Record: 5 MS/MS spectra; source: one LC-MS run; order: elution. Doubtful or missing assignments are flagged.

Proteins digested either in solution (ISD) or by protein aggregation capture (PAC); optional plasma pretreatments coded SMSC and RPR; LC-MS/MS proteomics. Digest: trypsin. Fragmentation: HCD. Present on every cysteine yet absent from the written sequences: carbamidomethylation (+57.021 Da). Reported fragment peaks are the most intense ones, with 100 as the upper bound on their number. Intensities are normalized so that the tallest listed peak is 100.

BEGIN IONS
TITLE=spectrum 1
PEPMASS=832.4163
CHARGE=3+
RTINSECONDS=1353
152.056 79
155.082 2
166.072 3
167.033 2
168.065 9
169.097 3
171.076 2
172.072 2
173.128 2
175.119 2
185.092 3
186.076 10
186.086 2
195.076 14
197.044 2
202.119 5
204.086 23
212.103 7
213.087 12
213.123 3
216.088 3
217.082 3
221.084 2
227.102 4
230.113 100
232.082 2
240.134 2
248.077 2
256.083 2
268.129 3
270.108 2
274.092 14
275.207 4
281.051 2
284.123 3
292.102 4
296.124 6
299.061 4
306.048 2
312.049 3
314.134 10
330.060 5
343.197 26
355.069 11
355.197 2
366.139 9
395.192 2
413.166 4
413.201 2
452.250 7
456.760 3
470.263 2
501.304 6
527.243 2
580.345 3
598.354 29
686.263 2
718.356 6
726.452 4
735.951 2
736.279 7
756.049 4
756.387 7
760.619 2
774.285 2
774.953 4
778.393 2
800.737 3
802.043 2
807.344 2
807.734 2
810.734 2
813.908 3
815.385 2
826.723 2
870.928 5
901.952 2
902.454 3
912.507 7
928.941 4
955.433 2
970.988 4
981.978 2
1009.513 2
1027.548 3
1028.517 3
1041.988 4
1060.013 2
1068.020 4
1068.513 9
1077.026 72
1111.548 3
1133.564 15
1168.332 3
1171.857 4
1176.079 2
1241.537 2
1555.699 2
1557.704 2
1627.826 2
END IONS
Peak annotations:
- y2, 275.207
- y4, 501.304
- y5, 598.354
- y6, 726.452
- y8, 912.507
- y8^2, 456.760
- y9, 1027.548
- y16^2, 813.908
- y17^2, 870.928
- y19^2, 970.988
- y21^2, 1077.026
- y21^3, 718.356
- y22^2, 1133.564
- y22^3, 756.049
- b2, 230.113
- b3, 343.197
- y5-H2O, 580.345
- y21-H2O^2, 1068.020
- y21-NH3^2, 1068.513
- b2-H2O, 212.103
- b2-NH3, 213.087
- a2, 202.119
- int NG, 172.072
- int DT, 217.082
- int PE, 227.102
- int PDT-H2O, 296.124
- int PDT, 314.134
- int EKP, 355.197
- int PDTV, 413.201
- int EKPP, 452.250
- int PDTVN, 527.243
- y22^3 iso1, 756.387
Top candidate: TQIPDTVNGGNSGNLDGEKPPEKK, high
Error: -1.2 ppm
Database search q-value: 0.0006

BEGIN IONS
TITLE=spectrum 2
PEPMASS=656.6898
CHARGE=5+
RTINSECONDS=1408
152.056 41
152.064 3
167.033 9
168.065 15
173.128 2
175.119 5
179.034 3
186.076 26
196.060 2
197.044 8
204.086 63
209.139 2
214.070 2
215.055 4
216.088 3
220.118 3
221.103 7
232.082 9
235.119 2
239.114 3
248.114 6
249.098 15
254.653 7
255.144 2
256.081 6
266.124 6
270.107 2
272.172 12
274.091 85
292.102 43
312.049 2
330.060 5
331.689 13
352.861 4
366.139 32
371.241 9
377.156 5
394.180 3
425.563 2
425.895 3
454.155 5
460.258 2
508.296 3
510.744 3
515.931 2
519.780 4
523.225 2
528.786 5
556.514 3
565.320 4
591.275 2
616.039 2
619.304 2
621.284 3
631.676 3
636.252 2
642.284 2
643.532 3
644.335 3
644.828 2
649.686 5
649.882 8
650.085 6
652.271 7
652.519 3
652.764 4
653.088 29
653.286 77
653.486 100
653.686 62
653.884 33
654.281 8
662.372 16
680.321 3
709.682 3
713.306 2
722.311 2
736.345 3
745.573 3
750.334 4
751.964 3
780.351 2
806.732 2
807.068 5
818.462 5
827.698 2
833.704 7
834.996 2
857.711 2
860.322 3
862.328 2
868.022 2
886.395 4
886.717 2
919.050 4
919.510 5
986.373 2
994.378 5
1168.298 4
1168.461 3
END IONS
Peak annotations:
- y1, 175.119
- y2, 272.172
- y3, 371.241
- y4, 508.296
- y4^2, 254.653
- y5, 565.320
- y6, 662.372
- y6^2, 331.689
- y8, 818.462
- y9, 919.510
- y9^2, 460.258
- y10^2, 528.786
- y10^3, 352.861
- y12^3, 425.563
- y20^3, 680.321
- b2, 266.124
- b3, 394.180
- b4, 523.225
- y2-NH3, 255.144
- y10-H2O^2, 519.780
- b2-H2O, 248.114
- b2-NH3, 249.098
- b3-NH3, 377.156
- b16-NH3^2, 860.322
- b19-H2O^2, 994.378
- p-H2O^5, 653.088
- p-NH3^5, 653.286
- int DGP, 270.107
- y12^3 iso1, 425.895
- p-NH3^5 iso1, 653.486
- p-NH3^5 iso2, 653.686
- p-NH3^5 iso3, 653.884
Top candidate: QHQETSACDSPHGEDGPGDFAHTGVPGHVPR, fairly high
Error: -1.8 ppm
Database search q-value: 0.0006

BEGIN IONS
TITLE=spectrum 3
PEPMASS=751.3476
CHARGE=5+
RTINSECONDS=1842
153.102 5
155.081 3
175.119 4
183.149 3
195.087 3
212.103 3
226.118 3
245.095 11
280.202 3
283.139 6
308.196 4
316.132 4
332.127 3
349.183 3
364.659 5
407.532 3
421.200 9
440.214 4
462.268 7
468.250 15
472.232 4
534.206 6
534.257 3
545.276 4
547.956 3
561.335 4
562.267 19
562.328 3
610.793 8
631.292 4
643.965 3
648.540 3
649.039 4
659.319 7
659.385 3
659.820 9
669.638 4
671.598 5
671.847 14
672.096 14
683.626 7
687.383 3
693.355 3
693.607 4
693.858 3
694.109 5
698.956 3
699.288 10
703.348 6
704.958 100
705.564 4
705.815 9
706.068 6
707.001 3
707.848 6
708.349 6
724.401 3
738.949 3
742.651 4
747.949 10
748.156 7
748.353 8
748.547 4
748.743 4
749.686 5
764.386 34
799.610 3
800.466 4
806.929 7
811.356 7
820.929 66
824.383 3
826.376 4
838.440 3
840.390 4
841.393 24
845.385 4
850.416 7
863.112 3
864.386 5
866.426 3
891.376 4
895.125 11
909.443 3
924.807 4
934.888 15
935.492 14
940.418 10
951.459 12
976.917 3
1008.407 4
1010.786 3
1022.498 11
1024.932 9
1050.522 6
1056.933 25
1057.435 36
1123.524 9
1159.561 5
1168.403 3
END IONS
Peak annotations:
- y1, 175.119
- y5, 545.276
- y7, 703.348
- y8, 850.416
- y9, 951.459
- y10, 1022.498
- y11, 1159.561
- y15^2, 811.356
- y16^2, 891.376
- y17^2, 934.888
- y18^2, 1008.407
- y19^2, 1056.933
- y19^3, 704.958
- y20^3, 742.651
- b5, 534.206
- b6^2, 316.132
- b7^2, 364.659
- b8, 841.393
- b8^2, 421.200
- b11, 1123.524
- b11^2, 562.267
- b12^2, 610.793
- b12^3, 407.532
- b13^2, 659.319
- b14^2, 707.848
- b14^3, 472.232
- b15^2, 764.386
- b16^2, 820.929
- y19-CH4SO^2, 1024.932
- p-NH3^5, 747.949
- int GP, 155.081
- int PQ, 226.118
- int PM(ox), 245.095
- int PQG, 283.139
- int PPL, 308.196
- int PM(ox)S, 332.127
- b13^2 iso1, 659.820
- b14^2 iso1, 708.349
- p-NH3^5 iso1, 748.156
- p-NH3^5 iso2, 748.353
- p-NH3^5 iso3, 748.547
- y19^2 iso1, 1057.435
Top candidate: DHSHGPPLPQGPPPLLPM(ox)SCSSCQHATFGTNGAQR, high
Error: -0.7 ppm
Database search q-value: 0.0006
Further peaks fit a co-eluting peptide: HGGYQPSDEHKTDLNPDNLQGGDDLDPNYVLSSR, charge 5, m/z 751.55; its peaks: b2 195.087, y3 349.183, y4 462.268, y5 561.335, y6 724.401, y7 838.440, y8 935.492, y9 1050.522

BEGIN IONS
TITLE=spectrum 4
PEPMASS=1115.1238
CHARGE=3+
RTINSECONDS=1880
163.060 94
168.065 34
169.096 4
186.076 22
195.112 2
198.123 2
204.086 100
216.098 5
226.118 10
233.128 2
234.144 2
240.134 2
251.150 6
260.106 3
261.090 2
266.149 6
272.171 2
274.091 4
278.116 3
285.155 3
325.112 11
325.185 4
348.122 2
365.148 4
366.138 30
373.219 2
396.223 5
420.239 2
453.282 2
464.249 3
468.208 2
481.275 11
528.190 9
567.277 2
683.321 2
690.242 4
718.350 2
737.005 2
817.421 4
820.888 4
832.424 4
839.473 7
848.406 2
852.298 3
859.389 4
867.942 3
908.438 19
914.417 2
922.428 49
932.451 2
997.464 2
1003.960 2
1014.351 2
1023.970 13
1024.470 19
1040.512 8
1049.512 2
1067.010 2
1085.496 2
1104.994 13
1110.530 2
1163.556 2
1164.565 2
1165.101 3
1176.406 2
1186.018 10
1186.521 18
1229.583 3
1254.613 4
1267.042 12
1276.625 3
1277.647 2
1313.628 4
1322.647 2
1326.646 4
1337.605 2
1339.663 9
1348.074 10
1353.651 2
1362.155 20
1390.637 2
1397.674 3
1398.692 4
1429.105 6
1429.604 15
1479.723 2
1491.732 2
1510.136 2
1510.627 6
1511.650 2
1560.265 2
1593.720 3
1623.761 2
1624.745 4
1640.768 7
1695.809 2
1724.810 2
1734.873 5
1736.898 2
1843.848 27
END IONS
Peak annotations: no assignments
Top candidate: unidentified

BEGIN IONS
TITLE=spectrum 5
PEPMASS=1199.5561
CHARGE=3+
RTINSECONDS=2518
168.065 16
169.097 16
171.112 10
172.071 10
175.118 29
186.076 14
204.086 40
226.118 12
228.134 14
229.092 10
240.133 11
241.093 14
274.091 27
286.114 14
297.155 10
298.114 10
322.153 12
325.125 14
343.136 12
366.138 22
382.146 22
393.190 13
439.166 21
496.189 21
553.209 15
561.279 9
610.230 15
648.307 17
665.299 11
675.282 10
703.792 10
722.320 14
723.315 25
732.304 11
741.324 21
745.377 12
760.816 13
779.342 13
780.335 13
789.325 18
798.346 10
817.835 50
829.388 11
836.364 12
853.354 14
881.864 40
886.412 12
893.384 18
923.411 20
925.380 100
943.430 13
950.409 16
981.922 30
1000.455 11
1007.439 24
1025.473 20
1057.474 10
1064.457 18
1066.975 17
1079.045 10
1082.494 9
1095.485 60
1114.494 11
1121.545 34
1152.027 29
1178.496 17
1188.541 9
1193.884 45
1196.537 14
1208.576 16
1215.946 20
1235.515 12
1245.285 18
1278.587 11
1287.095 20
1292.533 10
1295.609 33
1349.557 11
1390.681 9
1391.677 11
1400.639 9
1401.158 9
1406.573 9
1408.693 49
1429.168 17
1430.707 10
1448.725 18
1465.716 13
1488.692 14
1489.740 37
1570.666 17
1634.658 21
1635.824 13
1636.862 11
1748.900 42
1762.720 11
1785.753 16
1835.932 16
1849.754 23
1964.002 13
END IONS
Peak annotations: no assignments
Top candidate: not identified